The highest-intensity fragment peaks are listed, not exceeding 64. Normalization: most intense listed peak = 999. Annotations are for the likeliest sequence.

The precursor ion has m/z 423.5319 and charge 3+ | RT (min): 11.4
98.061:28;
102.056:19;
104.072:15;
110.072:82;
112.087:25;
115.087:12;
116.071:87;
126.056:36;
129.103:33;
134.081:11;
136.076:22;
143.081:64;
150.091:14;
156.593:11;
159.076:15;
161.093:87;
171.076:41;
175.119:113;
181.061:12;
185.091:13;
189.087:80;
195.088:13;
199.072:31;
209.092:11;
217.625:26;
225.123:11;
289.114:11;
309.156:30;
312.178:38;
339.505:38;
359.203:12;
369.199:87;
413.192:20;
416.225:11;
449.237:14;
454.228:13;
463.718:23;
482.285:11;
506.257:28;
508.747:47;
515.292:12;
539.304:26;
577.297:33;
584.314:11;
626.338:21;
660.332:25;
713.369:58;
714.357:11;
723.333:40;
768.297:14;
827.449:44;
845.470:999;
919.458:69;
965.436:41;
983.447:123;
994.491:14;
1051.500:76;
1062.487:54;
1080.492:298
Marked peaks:
- 175.119: y1 +R
- 312.178: y2 +H
- 156.593: y2++
- 449.237: y3 +H
- 225.123: y3++
- 506.257: y4 +G
- 577.297: y5 +A
- 413.192: y7++ +TM(+15.99)
- 463.718: y8++ +T
- 983.447: y9 +G
- 1080.492: y10 +P
- 189.087: b2 +ST
- 660.332: y6-CH4SO
- 965.436: y9-H2O
- 1062.487: y10-H2O
- 171.076: b2-H2O
- 161.093: a2
- 110.072: H immonium
- 112.087: R-NH3 immonium
ID: STPGTTM(+15.99)AGHHR 0.99
Modifications: oxidation on M7
Calculated monoisotopic mass: 1267.5728 Da
Precursor mass error: +0.9 ppm
Intensity explained: 35%
Bonds covered: 9 of 11
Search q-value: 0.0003
Protein: Forkhead box protein J3 (FOXJ3, Q9UPW0)
Location: 577-588
Precursor neutral mass: 1267.574 Da
Order taken from the database: S1-T2, T6-M7

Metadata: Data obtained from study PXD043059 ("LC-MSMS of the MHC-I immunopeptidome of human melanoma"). Species sampled: Homo sapiens. The peptides were analyzed without enzymatic digestion. Acquired on orbitrap.